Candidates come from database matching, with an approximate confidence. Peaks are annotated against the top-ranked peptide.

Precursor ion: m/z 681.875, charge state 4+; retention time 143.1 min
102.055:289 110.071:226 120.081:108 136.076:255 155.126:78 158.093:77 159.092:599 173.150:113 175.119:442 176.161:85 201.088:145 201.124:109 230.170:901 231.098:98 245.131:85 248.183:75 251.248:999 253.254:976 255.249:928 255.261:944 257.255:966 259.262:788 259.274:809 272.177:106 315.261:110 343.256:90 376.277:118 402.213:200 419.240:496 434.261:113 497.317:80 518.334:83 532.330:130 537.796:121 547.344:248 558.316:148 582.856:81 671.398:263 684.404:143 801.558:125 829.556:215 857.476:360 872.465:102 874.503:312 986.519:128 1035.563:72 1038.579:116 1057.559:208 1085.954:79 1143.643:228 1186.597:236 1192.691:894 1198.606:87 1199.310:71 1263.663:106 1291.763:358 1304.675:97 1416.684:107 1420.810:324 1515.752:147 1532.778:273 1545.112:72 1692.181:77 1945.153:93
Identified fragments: [(175.12, "y1+ +R"), (419.24, "y3+ +PF"), (874.50, "y6+ +WIR"), (537.80, "y8++ +AE"), (1304.68, "y10+ +TE"), (1532.78, "y12+ +VE"), (343.26, "b1+ +(tmt)-L"), (829.56, "b3+ +K(tmt)E"), (532.33, "b5++ +YA"), (1192.69, "b6+ +E"), (1291.76, "b7+ +V"), (1420.81, "b8+ +E"), (158.09, "y1-NH3+"), (402.21, "y3-NH3+"), (558.32, "y4-NH3+"), (671.40, "y5-NH3+"), (857.48, "y6-NH3+"), (986.52, "y7-NH3+"), (1057.56, "y8-NH3+"), (1186.60, "y9-NH3+"), (1416.68, "y11-NH3+"), (1515.75, "y12-NH3+"), (315.26, "a1+"), (801.56, "a3+"), (102.06, "E immonium"), (120.08, "F immonium"), (136.08, "Y immonium"), (159.09, "W immonium"), (230.17, "cleaved tag")]
Top hit: (tmt)-LK(tmt)EYAEVETEAEWIRPFR
Confidence: high
Modified residues: a TMT 6/10/11-plex tag on the N-terminus and a TMT 6/10/11-plex tag on K2
Chemical formula: C120[13C]8H196N28[15N]2O35
Calculated monoisotopic mass: 2723.4688 Da
Backbone bonds with an ion: 10 of 17
Taxon: Mytilus galloprovincialis

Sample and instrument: Sample from Mytilus galloprovincialis. Digest: trypsin. Tandem mass spectra were obtained on LTQ Orbitrap Elite.